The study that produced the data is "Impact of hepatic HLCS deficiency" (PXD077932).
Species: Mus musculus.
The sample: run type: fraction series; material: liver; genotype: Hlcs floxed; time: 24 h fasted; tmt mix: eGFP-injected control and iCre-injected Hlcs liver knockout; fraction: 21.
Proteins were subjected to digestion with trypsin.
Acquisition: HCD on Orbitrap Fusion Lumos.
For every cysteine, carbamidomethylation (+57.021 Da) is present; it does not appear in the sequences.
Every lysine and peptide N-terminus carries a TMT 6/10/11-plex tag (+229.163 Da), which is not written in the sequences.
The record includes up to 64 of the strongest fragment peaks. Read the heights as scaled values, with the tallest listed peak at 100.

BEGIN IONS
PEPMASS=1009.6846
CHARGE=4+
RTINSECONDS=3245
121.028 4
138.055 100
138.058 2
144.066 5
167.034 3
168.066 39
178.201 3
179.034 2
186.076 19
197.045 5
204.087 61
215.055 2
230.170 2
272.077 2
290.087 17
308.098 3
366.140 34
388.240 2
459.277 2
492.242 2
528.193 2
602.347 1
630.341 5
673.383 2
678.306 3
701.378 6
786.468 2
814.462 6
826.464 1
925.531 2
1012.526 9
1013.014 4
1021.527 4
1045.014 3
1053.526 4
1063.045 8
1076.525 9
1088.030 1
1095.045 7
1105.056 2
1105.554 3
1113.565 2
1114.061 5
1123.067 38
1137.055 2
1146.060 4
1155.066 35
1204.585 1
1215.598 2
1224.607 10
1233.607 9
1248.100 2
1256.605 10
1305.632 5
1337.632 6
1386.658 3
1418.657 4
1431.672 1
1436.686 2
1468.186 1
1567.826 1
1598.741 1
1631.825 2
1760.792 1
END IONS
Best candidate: GTAGNALM[Oxidation]DGASQLVGEN[Glycan:HexNAc4Hex5NeuGc1]R (highly likely)
Mods: oxidation on M8 and an N-glycan of composition HexNAc4Hex5NeuGc1 on N18
Theoretical neutral mass: 4034.7094 Da
Explained intensity: 72%
Protein: Fibrinogen beta chain (Fgb, Q8K0E8)
Taxon: Mus musculus
Measured neutral mass: 4034.709 Da
Fragment ions: b2 at 388.240 | b3 at 459.277 | b5 at 630.341 | b6 at 701.378 | b7 at 814.462 | b9 at 1076.525 | b11 at 1204.585 | b15 at 1631.825 | y10-H2O at 1012.526 | b15-CH4SO at 1567.826 | a5 at 602.347 | a6 at 673.383 | a7 at 786.468 | HexNAc fragment oxonium at 138.055 | HexNAc fragment oxonium at 144.066 | HexNAc-2H2O oxonium at 168.066 | HexNAc-H2O oxonium at 186.076 | HexNAc oxonium at 204.087 | NeuGc-H2O oxonium at 290.087 | NeuGc oxonium at 308.098 | HexHexNAc oxonium at 366.140 | Hex2HexNAc oxonium at 528.193 | Y0²⁺ at 1053.526 | Y1²⁺ at 1155.066 | Y2²⁺ at 1256.605 | Y3²⁺ at 1337.632 | Y4²⁺ at 1418.657 | cleaved tag at 230.170